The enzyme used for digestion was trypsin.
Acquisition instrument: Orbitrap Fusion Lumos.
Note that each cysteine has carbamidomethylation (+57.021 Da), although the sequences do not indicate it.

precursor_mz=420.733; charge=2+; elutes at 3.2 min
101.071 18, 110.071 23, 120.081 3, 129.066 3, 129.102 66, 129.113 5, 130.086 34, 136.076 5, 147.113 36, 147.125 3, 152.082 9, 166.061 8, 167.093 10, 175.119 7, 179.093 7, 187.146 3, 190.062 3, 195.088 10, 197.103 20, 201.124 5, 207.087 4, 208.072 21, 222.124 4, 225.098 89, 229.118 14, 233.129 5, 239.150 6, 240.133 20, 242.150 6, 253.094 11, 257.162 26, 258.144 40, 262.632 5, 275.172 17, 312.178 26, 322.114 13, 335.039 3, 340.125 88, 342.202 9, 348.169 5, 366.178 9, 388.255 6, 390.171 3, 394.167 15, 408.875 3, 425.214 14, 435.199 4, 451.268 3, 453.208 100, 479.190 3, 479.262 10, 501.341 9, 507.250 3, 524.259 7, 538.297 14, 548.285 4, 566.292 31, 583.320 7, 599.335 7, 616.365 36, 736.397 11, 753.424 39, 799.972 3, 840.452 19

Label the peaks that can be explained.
[(101.071, "imm(Q)"), (110.071, "imm(H)"), (129.102, "y1-H2O"), (130.086, "y1-NH3"), (147.113, "y1"), (197.103, "a2"), (201.124, "internal DL-CO"), (207.087, "b2-H2O"), (225.098, "b2"), (229.118, "internal DL"), (242.150, "internal IQ"), (253.094, "internal HD"), (257.162, "y2-H2O"), (258.144, "y2-NH3"), (275.172, "y2"), (322.114, "b3-H2O"), (340.125, "b3"), (342.202, "internal DLI"), (366.178, "internal HDL"), (388.255, "y3"), (425.214, "a4"), (435.199, "b4-H2O"), (453.208, "b4"), (479.262, "internal HDLI"), (501.341, "y4"), (538.297, "a5"), (548.285, "b5-H2O"), (566.292, "b5"), (599.335, "y5-NH3"), (616.365, "y5"), (736.397, "y6-NH3"), (753.424, "y6"), (840.452, "precursor")]

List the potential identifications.
- SHDLIQK, confident, 99%